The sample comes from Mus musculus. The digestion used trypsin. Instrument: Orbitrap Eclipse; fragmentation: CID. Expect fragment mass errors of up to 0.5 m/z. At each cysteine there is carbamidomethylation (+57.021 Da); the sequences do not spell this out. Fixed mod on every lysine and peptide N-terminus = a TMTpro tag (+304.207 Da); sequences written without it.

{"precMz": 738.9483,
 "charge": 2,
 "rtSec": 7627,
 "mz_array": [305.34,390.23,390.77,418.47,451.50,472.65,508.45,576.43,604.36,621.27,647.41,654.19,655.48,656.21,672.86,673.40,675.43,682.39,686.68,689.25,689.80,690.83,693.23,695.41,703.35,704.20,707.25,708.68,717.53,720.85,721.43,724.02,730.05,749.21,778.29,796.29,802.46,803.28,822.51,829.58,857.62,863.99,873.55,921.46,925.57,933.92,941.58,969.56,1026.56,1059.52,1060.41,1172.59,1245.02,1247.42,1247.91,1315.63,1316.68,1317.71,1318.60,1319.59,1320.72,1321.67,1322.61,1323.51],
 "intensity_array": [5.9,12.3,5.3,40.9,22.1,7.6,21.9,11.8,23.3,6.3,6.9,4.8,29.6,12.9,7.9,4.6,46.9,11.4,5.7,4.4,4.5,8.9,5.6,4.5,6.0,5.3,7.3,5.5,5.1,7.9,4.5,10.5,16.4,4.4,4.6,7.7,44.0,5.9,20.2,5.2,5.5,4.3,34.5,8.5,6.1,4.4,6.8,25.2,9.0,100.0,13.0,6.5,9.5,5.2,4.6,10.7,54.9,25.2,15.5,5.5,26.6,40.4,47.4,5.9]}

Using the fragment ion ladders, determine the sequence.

Given a precursor m/z of 738.9483 and a charge of 2+, the neutral mass equals 1475.882 Da.

Take water plus a proton (19.018) as the start and read the y series from the C-terminus:
y1 451.50: +432.48 = K(+304.21)
y2 508.45: +56.95 = G
y3 655.48: +147.03 = F
y4 802.46: +146.98 = F
y5 873.55: +71.09 = A
y6 1059.52: +185.97 = W
From the final y ion to the full peptide (MH+): 417.37 = L/I with the terminal +304.21

b series, reading in from the N-terminus, initial value a proton (1.007):
b1 418.47: +417.46 = L/I with the terminal +304.21
b2 604.36: +185.89 = W
b3 675.43: +71.07 = A
b4 822.51: +147.08 = F
b5 969.56: +147.05 = F
b6 1026.56: +57.00 = G
Mass difference, last b ion to MH+ minus H2O: 432.32 = K(+304.21)

Peptide matched to the spectrum: IWAFFGK, computed mass 1475.879 Da. These steps cannot tell L from I.

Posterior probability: 0.99
Fragment ions: a1 at 390.23 | b1 at 418.47 | y1 at 451.50 | y2 at 508.45 | a2 at 576.43 | b2 at 604.36 | a3 at 647.41 | y3 at 655.48 | b3 at 675.43 | parent-H2O++ at 730.05 | y4 at 802.46 | y4 M+1 at 803.28 | b4 at 822.51 | y5 at 873.55 | a5 at 941.58 | b5 at 969.56 | b6 at 1026.56 | y6 at 1059.52 | y6 M+1 at 1060.41